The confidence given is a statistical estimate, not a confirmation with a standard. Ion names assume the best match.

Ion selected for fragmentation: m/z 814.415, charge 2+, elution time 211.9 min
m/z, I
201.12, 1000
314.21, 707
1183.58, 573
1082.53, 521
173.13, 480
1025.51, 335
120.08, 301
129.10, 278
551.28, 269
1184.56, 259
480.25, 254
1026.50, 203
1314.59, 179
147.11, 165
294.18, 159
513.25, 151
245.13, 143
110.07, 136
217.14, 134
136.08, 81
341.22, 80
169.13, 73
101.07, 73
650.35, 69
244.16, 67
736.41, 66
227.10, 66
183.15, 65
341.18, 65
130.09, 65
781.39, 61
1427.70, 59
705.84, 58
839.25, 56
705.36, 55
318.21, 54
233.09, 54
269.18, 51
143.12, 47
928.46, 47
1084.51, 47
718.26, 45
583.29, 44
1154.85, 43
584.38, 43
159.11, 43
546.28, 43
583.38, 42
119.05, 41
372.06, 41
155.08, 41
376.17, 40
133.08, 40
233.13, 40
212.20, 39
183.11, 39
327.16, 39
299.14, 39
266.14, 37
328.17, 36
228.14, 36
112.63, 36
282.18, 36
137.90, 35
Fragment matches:
  147.11 y1 +K
  294.18 y2 +F
  480.25 y4 +GE
  551.28 y5 +A
  650.35 y6 +V
  781.39 y7 +M
  928.46 y8 +F
  1025.51 y9 +P
  513.25 y9^2
  1082.53 y10 +G
  1183.58 y11 +T
  1427.70 y13 +LM
  201.12 b2 +SL
  314.21 b3 +L
  129.10 y1-H2O
  130.09 y1-NH3
  583.29 y11-H2O^2
  705.36 y13-H2O^2
  705.84 y13-NH3^2
  183.11 b2-H2O
  173.13 a2
  155.08 int(GP)
  217.14 int(LM-CO)
  228.14 int(VAG)
  233.09 int(MT)
  245.13 int(LM)
  376.17 int(PFM)
  120.08 F immonium
Call: SLLMTGPFMVAGEFK - 99%
Formula: C75H118N16O20S2
Calculated mass: 1626.8150 Da
Share of listed intensity explained: 72%
From protein: LIM domain kinase 2 (LIMK2, P53671)

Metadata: The sample was prepared from Homo sapiens. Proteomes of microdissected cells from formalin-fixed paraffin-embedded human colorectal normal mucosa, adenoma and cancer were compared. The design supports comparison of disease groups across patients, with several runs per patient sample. Recorded for this sample: material: colorectal tissue, microdissected cells (FFPE); clinical group: normal mucosa. How were the ions fragmented? By HCD.